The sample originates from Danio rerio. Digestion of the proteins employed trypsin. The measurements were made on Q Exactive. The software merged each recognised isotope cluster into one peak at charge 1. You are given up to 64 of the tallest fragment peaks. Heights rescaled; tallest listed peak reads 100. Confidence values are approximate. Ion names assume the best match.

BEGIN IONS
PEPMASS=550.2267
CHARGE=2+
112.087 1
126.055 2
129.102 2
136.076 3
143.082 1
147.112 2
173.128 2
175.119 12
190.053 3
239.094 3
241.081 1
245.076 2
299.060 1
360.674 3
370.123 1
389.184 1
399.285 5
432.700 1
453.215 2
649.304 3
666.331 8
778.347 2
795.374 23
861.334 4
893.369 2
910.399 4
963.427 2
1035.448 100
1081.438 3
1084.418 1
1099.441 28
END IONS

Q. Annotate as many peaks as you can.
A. 175.12 [y1 +R], 666.33 [y5], 795.37 [y6 +E], 910.40 [y7 +D], 190.05 [b1 +[Acetyl]-M[Oxidation]], 649.30 [y5-NH3], 778.35 [y6-NH3], 389.18 [y6-H2O 2+], 893.37 [y7-NH3], 241.08 [b2-CH4SO], 370.12 [b3-CH4SO], 861.33 [b7-CH4SO], 1099.44 [precursor], 112.09 [Imm-R-NH3], 136.08 [Imm-Y]

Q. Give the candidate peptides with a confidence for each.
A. [Acetyl]-M[Oxidation]DEGYRDR
Assignment confidence: 99%